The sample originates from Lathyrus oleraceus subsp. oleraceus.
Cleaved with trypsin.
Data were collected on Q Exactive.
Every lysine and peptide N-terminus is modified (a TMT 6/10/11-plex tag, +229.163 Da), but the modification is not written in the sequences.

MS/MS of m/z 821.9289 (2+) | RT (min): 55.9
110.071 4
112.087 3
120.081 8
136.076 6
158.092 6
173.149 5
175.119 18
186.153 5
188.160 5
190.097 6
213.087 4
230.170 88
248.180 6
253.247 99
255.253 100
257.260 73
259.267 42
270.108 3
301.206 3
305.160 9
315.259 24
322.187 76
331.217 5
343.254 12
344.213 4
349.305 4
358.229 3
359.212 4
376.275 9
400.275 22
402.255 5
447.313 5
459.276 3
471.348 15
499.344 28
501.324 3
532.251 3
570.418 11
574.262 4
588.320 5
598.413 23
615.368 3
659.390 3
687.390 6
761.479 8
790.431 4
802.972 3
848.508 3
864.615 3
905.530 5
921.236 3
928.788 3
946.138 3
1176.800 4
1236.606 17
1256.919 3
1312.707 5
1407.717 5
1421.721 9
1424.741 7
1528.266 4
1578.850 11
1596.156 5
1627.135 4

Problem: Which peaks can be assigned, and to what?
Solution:
230.170 → tag ion
322.187 → y2
499.344 → b3
315.259 → a1
598.413 → b4
400.275 → b2
175.119 → y1
1236.606 → y12-CH4SO
471.348 → a3
343.254 → b1
570.418 → a4
305.160 → y2-NH3
761.479 → b5
120.081 → imm F
158.092 → y1-NH3
136.076 → imm Y
905.530 → b7
574.262 → y5-NH3
848.508 → b6
270.108 → internal-GPD
112.087 → imm R-NH3

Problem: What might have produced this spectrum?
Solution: IGVVYSGM[+15.9949]GPDFR [0.95]